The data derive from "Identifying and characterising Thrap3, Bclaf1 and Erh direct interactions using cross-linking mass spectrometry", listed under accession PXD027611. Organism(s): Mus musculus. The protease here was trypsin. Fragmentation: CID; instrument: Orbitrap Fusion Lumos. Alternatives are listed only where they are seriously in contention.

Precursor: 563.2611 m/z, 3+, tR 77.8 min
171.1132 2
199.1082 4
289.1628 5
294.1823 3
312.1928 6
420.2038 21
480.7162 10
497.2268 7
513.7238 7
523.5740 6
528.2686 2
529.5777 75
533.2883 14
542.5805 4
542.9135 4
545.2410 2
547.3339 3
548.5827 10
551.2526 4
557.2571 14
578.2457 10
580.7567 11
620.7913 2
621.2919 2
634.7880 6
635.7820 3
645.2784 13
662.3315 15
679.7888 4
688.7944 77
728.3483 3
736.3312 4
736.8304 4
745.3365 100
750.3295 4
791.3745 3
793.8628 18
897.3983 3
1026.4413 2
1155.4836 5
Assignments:
y2 +NR 289.1628
y3 +M 420.2038
y4 +I 533.2883
y5 +E 662.3315
y6 +E 791.3745
y8++ +E(+21.98)F 545.2410
y9++ +A 580.7567
y10++ +E 645.2784
y11++ +S 688.7944
y12++ +L 745.3365
y12+++ 497.2268
y13++ +P 793.8628
y13+++ 529.5777
b2 +TP 199.1082
b3 +L 312.1928
b5 +SE 528.2686
b7 +AE(+21.98) 750.3295
b8 +F 897.3983
b9 +E 1026.4413
b10 +E 1155.4836
y11-H2O++ 679.7888
y12-H2O++ 736.3312
b3-H2O 294.1823
a2 171.1132
parent-H2O+++ 557.2571
y12-H2O++ iso1 736.8304
ID: TPLSEAEFEEIMNR with a sodium ion in place of a proton (+21.982 Da) (unlocalised)
Estimated confidence: 0.90
Protein match: Cleavage and polyadenylation specificity factor subunit 6 (Cpsf6, Q6NVF9)
Protein positions: 407-420
Protein's organism: Mus musculus
Measured neutral mass: 1686.761 Da